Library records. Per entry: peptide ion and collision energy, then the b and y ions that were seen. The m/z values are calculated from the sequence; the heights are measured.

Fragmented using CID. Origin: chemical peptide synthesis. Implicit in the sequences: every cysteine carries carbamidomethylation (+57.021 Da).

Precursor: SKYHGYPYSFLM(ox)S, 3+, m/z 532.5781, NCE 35
190.102 (int. 9) "b3^2+"
216.134 (int. 29) "b2"
253.085 (int. 655) "y2"
258.632 (int. 45) "b4^2+"
287.143 (int. 34) "b5^2+"
366.169 (int. 183) "y3"
368.674 (int. 1176) "b6^2+"
379.198 (int. 30) "b3"
417.201 (int. 205) "b7^2+"
513.238 (int. 94) "y4"
516.257 (int. 141) "b4"
542.248 (int. 221) "b9^2+"
573.278 (int. 45) "b5"
600.270 (int. 85) "y5"
609.268 (int. 28) "y10^2+"
615.783 (int. 773) "b10^2+"
672.325 (int. 8085) "b11^2+"
736.341 (int. 607) "b6"
745.842 (int. 10000) "b12^2+"
754.848 (int. 39) "y12^2+"
763.333 (int. 27) "y6"
833.394 (int. 2) "b7"
860.386 (int. 37) "y7"
996.457 (int. 26) "b8"
1083.489 (int. 2) "b9"
1230.558 (int. 21) "b10"

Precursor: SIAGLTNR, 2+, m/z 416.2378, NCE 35
175.119 (int. 679) "y1"
201.123 (int. 3391) "b2"
252.150 (int. 23) "y4^2+"
272.160 (int. 1116) "b3"
280.661 (int. 23) "y5^2+"
289.162 (int. 424) "y2"
316.180 (int. 1016) "y6^2+"
329.182 (int. 408) "b4"
372.722 (int. 140) "y7^2+"
390.210 (int. 2365) "y3"
442.266 (int. 894) "b5"
503.294 (int. 516) "y4"
543.314 (int. 215) "b6"
560.315 (int. 2377) "y5"
631.352 (int. 10000) "y6"
657.357 (int. 190) "b7"
744.436 (int. 10) "y7"

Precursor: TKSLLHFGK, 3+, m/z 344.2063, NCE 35
147.113 (int. 312) "y1"
159.095 (int. 33) "b3^2+"
176.105 (int. 43) "y3^2+"
204.134 (int. 459) "y2"
230.150 (int. 1191) "b2"
244.634 (int. 1897) "y4^2+"
272.179 (int. 106) "b5^2+"
301.176 (int. 795) "y5^2+"
317.182 (int. 136) "b3"
351.203 (int. 2056) "y3"
357.719 (int. 505) "y6^2+"
401.235 (int. 10000) "y7^2+"
414.242 (int. 237) "b7^2+"
430.266 (int. 583) "b4"
442.753 (int. 815) "b8^2+"
465.282 (int. 1281) "y8^2+"
488.262 (int. 1855) "y4"
543.350 (int. 464) "b5"
601.346 (int. 1716) "y5"
680.409 (int. 90) "b6"
714.430 (int. 53) "y6"
801.462 (int. 33) "y7"

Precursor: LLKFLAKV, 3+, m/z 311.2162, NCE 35
118.086 (int. 163) "y1"
159.113 (int. 12) "y3^2+"
178.139 (int. 49) "b3^2+"
215.655 (int. 296) "y4^2+"
227.175 (int. 1019) "b2"
246.181 (int. 157) "y2"
251.673 (int. 213) "b4^2+"
289.189 (int. 425) "y5^2+"
317.218 (int. 1086) "y3"
353.237 (int. 4578) "y6^2+"
355.270 (int. 95) "b3"
409.779 (int. 10000) "y7^2+"
430.302 (int. 450) "y4"
502.339 (int. 204) "b4"
577.371 (int. 456) "y5"
615.423 (int. 7) "b5"
705.466 (int. 10) "y6"

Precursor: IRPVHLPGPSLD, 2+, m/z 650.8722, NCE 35
247.129 (int. 59) "y2"
270.192 (int. 704) "b2"
334.161 (int. 69) "y3"
358.732 (int. 150) "b6^2+"
367.245 (int. 33) "b3"
407.258 (int. 88) "b7^2+"
418.219 (int. 21) "y8^2+"
431.214 (int. 627) "y4"
435.769 (int. 365) "b8^2+"
466.314 (int. 614) "b4"
484.295 (int. 213) "b9^2+"
488.235 (int. 274) "y5"
516.280 (int. 86) "y10^2+"
527.811 (int. 1039) "b10^2+"
584.353 (int. 2247) "b11^2+"
585.288 (int. 9204) "y6"
594.330 (int. 285) "y11^2+"
603.373 (int. 2220) "b5"
698.372 (int. 1802) "y7"
716.457 (int. 10000) "b6"
813.509 (int. 382) "b7"
835.431 (int. 551) "y8"
870.531 (int. 710) "b8"
934.499 (int. 45) "y9"
967.584 (int. 88) "b9"
1031.552 (int. 1859) "y10"
1054.616 (int. 48) "b10"
1167.700 (int. 6) "b11"
1187.653 (int. 2) "y11"

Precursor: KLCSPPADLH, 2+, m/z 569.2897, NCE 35
242.186 (int. 346) "b2"
269.161 (int. 4734) "y2"
293.655 (int. 394) "b5^2+"
325.169 (int. 66) "y6^2+"
342.181 (int. 33) "b6^2+"
377.699 (int. 64) "b7^2+"
384.188 (int. 681) "y3"
402.217 (int. 718) "b3"
435.213 (int. 69) "b8^2+"
448.700 (int. 792) "y8^2+"
455.225 (int. 145) "y4"
489.249 (int. 1113) "b4"
491.755 (int. 127) "b9^2+"
505.242 (int. 383) "y9^2+"
552.278 (int. 1528) "y5"
586.302 (int. 207) "b5"
649.330 (int. 3533) "y6"
683.354 (int. 123) "b6"
736.362 (int. 2583) "y7"
754.392 (int. 791) "b7"
869.419 (int. 10000) "b8"
896.393 (int. 2285) "y8"
982.503 (int. 6479) "b9"
1009.477 (int. 1783) "y9"

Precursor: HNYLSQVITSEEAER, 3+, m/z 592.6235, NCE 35
175.119 (int. 390) "y1"
252.109 (int. 53) "b2"
264.632 (int. 145) "b4^2+"
304.162 (int. 1608) "y2"
308.148 (int. 146) "b5^2+"
360.662 (int. 397) "y6^2+"
372.177 (int. 332) "b6^2+"
375.199 (int. 2148) "y3"
411.185 (int. 2396) "y7^2+"
415.172 (int. 318) "b3"
421.711 (int. 6841) "b7^2+"
467.727 (int. 2505) "y8^2+"
478.253 (int. 10000) "b8^2+"
504.241 (int. 3335) "y4"
517.262 (int. 933) "y9^2+"
528.257 (int. 958) "b4"
528.777 (int. 6890) "b9^2+"
572.293 (int. 2137) "b10^2+"
581.291 (int. 5259) "y10^2+"
615.289 (int. 688) "b5"
624.807 (int. 82) "y11^2+"
633.284 (int. 3433) "y5"
636.815 (int. 893) "b11^2+"
701.336 (int. 1849) "b12^2+"
720.316 (int. 4905) "y6"
736.854 (int. 3950) "b13^2+"
743.347 (int. 2271) "b6"
762.881 (int. 460) "y13^2+"
801.376 (int. 2140) "b14^2+"
819.902 (int. 284) "y14^2+"
821.364 (int. 8525) "y7"
842.416 (int. 5249) "b7"
934.448 (int. 2319) "y8"
955.500 (int. 1626) "b8"
1033.516 (int. 294) "y9"
1056.547 (int. 483) "b9"
1143.579 (int. 27) "b10"
1248.607 (int. 21) "y11"

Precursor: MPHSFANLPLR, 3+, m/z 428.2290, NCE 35
144.605 (int. 7) "y2^2+"
175.119 (int. 160) "y1"
193.132 (int. 1107) "y3^2+"
227.099 (int. 637) "b4^2+"
229.101 (int. 104) "b2"
249.674 (int. 273) "y4^2+"
288.203 (int. 615) "y2"
300.634 (int. 86) "b5^2+"
306.695 (int. 282) "y5^2+"
336.152 (int. 325) "b6^2+"
342.214 (int. 129) "y6^2+"
366.159 (int. 80) "b3"
385.256 (int. 10000) "y3"
393.174 (int. 421) "b7^2+"
415.748 (int. 93) "y7^2+"
449.716 (int. 2382) "b8^2+"
453.191 (int. 36) "b4"
498.242 (int. 814) "b9^2+"
498.340 (int. 814) "y4"
527.793 (int. 1135) "y9^2+"
554.784 (int. 49) "b10^2+"
576.320 (int. 1310) "y10^2+"
600.260 (int. 114) "b5"
612.383 (int. 406) "y5"
671.297 (int. 513) "b6"
683.420 (int. 64) "y6"
785.340 (int. 899) "b7"
830.488 (int. 3) "y7"
898.424 (int. 378) "b8"
917.520 (int. 7) "y8"